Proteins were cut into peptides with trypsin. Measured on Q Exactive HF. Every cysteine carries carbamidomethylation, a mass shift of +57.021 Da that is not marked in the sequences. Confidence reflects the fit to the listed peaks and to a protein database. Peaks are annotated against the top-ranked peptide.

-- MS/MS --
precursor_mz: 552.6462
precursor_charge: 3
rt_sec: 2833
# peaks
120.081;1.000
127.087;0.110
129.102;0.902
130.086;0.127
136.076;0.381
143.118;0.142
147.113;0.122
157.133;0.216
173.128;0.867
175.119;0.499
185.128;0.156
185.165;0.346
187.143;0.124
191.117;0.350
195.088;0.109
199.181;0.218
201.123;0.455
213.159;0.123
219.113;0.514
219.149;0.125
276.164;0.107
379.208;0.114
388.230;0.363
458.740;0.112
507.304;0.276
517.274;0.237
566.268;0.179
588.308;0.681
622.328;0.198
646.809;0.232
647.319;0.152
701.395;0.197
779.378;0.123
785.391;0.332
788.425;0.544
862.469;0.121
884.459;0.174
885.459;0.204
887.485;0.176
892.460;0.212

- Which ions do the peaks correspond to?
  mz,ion
120.081,imm F
173.128,a2
588.308,y6
788.425,y8
175.119,y1
201.123,b2
388.230,y4
185.165,LV-28 internal
517.274,y5
157.133,IA-28 internal
701.395,y7
887.485,y9
185.128,IA internal
213.159,LV internal
195.088,HG internal

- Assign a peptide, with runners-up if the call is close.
  * SLVHGFKVSIAEGGVR | 0.99

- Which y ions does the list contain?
  y1, y4, y5, y6, y7, y8 and y9.

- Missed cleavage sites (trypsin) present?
  Cleavage was missed after K7, for a total of 1.

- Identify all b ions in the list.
  b2.

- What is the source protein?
  Phosphate carrier protein, mitochondrial (DPMN_000466, A0A9D4MIA6), residues 78 to 93.